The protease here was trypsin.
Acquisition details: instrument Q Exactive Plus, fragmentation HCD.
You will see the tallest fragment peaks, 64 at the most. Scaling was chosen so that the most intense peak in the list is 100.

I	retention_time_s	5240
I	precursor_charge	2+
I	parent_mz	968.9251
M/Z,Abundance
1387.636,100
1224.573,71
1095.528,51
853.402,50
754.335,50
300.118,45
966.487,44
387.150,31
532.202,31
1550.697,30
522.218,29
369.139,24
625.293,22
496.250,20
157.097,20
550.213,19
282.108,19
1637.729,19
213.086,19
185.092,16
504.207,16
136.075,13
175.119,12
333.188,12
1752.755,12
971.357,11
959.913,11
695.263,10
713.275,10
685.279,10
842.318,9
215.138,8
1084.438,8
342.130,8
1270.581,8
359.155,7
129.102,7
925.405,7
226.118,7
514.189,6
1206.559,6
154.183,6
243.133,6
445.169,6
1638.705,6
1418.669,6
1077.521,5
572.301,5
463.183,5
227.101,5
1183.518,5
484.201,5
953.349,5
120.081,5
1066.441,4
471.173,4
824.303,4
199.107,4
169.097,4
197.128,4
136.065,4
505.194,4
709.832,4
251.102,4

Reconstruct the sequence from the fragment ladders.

Precursor: m/z 968.9251; charge: 2+; neutral mass: 1935.836 Da.

Beginning at water plus a proton (19.018), read the y ions from the C-terminus:
y1 175.119: +156.101 = R
y3 333.188: +158.069 = possibly A + S, or G + T (order not shown)
y4 496.250: +163.062 = Y
y5 625.293: +129.043 = E
y6 754.335: +129.042 = E
y7 853.402: +99.067 = V
y8 966.487: +113.085 = L/I
y9 1095.528: +129.041 = E
y10 1224.573: +129.045 = E
y11 1387.636: +163.063 = Y
y12 1550.697: +163.061 = Y
y13 1637.729: +87.032 = S
y14 1752.755: +115.026 = D
Intact peptide (MH+) less the final y ion: 184.09 = possibly P + S (order not shown)

From a start of one proton (1.007), the b ions read from the N-terminal end:
b2 185.092: +184.085 = possibly P + S (order not shown)
b3 300.118: +115.026 = D
b4 387.150: +87.032 = S
b5 550.213: +163.063 = Y
b6 713.275: +163.062 = Y
b7 842.318: +129.043 = E
b8 971.357: +129.039 = E
b9 1084.438: +113.081 = L/I
b10 1183.518: +99.080 = V

Together the steps give {184.085}DSYYEELVEEY{158.069}R, with each open stretch written as its mass. Mass does not tell L from I, so L stands for either.

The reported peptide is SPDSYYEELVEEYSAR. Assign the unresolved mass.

184.085: SP, 184.085 by calculation
158.069: SA, 158.069 by calculation
Total: 1935.837 Da calculated, 1935.836 Da from the precursor.

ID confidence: firm, 99%
Peak assignments:
y1 175.119
y3 333.188
y4 496.250
y5 625.293
y6 754.335
y7 853.402
y8 966.487
y9 1095.528
y10 1224.573
y11 1387.636
y12 1550.697
y13 1637.729
y14 1752.755
y15 2+ 925.405
b2 185.092
b3 300.118
b4 387.150
b5 550.213
b6 713.275
b7 842.318
b8 971.357
b9 1084.438
b10 1183.518
y9-H2O 1077.521
y10-H2O 1206.559
b3-H2O 282.108
b4-H2O 369.139
b5-H2O 532.202
b6-H2O 695.263
b7-H2O 824.303
b8-H2O 953.349
b9-H2O 1066.441
a2 157.097
a4 359.155
a5 522.218
a6 685.279
parent-H2O 2+ 959.913
internal PD 213.086
internal EL-CO 215.138
internal EL 243.133
internal SY 251.102
internal PDSY 463.183
imm Y 136.075